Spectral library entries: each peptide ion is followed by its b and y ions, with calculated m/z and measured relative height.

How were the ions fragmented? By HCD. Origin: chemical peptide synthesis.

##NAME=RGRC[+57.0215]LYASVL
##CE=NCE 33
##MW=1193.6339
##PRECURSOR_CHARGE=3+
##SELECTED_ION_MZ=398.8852
mass/charge	Relative intensity (%)	Annotation
132.102	67.6	y1
185.619	1.1	b3^2
231.170	2.8	y2
265.634	4.8	b4^2
322.176	9.6	b5^2
403.708	20.3	b6^2
439.227	30.0	b7^2
482.743	100.0	b8^2
532.277	4.5	b9^2
806.409	1.6	b6
877.446	6.6	b7
964.478	4.9	b8

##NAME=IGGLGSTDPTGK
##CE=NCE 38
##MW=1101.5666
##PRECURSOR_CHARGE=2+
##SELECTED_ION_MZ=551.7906
mass/charge	Relative intensity (%)	Annotation
147.113	8.8	y1
171.113	29.3	b2
204.134	16.5	y2
228.134	51.2	b3
305.182	6.2	y3
341.218	1.2	b4
402.235	100.0	y4
517.262	9.5	y5
618.309	8.8	y6
701.346	1.2	b8
705.341	9.9	y7
762.363	46.7	y8
875.447	4.1	y9
932.468	8.4	y10
989.490	26.2	y11

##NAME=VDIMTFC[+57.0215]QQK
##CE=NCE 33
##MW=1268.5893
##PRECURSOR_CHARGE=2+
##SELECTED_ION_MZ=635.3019
mass/charge	Relative intensity (%)	Annotation
147.113	9.6	y1
215.103	45.3	b2
275.171	9.0	y2
328.187	40.8	b3
355.668	0.8	y5^2
403.230	8.8	y3
406.192	1.6	y6^2
459.227	2.2	b4
471.712	2.2	y7^2
560.275	1.8	b5
563.261	37.9	y4
707.343	0.5	b6
710.329	43.3	y5
811.377	100.0	y6
942.417	75.1	y7
1055.501	18.3	y8
1170.528	15.6	y9

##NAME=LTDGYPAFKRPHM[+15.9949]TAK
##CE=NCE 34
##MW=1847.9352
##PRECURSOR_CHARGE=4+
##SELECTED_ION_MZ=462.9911
mass/charge	Relative intensity (%)	Annotation
147.113	13.6	y1
215.139	11.3	b2
218.150	4.1	y2
319.198	4.7	y3
428.727	1.1	y7^2
433.905	22.6	y11^3
466.233	3.3	y4
488.259	2.0	y12^3
492.774	3.7	y8^2
497.256	1.0	b9^2
545.608	0.9	y14^3
566.308	12.1	y9^2
601.827	14.5	y10^2
650.353	100.0	y11^2
700.345	5.3	y6
731.885	4.7	y12^2
760.396	13.4	y13^2
817.909	4.9	y14^2
856.446	2.3	y7
984.541	1.8	y8
1131.609	1.6	y9
1202.646	1.4	y10

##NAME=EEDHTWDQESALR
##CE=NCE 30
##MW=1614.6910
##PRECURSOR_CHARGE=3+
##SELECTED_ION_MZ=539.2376
mass/charge	Relative intensity (%)	Annotation
175.119	19.7	y1
223.640	4.7	y4^2
288.203	18.9	y2
352.190	1.4	y6^2
359.240	24.9	y3
446.272	100.0	y4
457.170	1.3	b7^2
511.178	1.6	b4
521.199	1.6	b8^2
575.315	57.8	y5
612.226	7.1	b5
679.310	4.3	y11^2
703.373	13.1	y6
743.831	1.4	y12^2
798.305	2.0	b6
818.400	9.6	y7
913.332	13.7	b7
1041.391	5.8	b8

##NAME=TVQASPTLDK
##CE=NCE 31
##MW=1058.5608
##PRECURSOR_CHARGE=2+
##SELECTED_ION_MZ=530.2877
mass/charge	Relative intensity (%)	Annotation
147.113	12.2	y1
201.123	64.1	b2
262.140	13.3	y2
287.166	18.1	y5^2
329.182	18.2	b3
330.682	8.0	y6^2
375.224	10.4	y3
400.219	4.4	b4
430.230	16.7	y8^2
476.271	8.5	y4
479.764	5.8	y9^2
487.251	2.3	b5
573.324	45.7	y5
660.356	41.8	y6
731.393	72.0	y7
859.452	100.0	y8

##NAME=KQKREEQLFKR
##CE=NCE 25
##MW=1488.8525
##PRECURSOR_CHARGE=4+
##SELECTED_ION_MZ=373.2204
mass/charge	Relative intensity (%)	Annotation
175.119	3.8	y1
225.645	1.5	y3^2
303.214	8.0	y2
369.209	100.0	y8^3
400.225	1.5	b6^2
411.907	4.9	y9^3
450.282	9.6	y3
454.593	13.7	y10^3
464.254	4.1	b7^2
520.796	3.7	b8^2
563.366	2.3	y4